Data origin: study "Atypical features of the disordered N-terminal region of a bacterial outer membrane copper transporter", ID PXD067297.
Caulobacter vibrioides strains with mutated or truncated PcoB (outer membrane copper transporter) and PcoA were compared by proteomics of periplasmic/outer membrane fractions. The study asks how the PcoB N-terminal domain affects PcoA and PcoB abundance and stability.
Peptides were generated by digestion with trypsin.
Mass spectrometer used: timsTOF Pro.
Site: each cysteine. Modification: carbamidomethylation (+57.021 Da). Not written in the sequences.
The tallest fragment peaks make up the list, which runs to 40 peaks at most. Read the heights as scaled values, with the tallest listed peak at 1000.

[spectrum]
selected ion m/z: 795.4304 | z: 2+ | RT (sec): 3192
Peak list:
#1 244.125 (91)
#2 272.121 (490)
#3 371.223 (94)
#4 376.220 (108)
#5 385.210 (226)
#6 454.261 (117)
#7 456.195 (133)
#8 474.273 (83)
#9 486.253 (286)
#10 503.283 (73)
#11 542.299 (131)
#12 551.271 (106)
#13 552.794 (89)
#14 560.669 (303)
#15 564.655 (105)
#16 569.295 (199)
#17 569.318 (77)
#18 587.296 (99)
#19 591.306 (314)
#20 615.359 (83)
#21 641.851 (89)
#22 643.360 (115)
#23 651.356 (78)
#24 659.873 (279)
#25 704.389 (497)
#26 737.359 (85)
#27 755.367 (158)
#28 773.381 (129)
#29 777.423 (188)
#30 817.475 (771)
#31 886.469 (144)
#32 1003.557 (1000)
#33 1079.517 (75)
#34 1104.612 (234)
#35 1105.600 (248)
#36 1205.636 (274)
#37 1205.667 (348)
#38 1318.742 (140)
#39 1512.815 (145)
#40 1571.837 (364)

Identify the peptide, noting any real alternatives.
DGVLTTWLLNTSAAK, 0.99

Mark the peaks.
  376.220 y4
  591.306 y6
  704.389 y7
  817.475 y8
  1003.557 y9
  1104.612 y10
  1205.667 y11
  1318.742 y12
  659.873 y12++
  272.121 b3
  385.210 b4
  486.253 b5
  587.296 b6
  773.381 b7
  886.469 b8
  651.356 y12-NH3++
  569.295 b6-H2O
  755.367 b7-H2O
  244.125 a3

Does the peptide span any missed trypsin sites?
None were missed.

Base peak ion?
Assignment for m/z 1003.557: y9, i.e. the last 9 residues (WLLNTSAAK), charge 1+.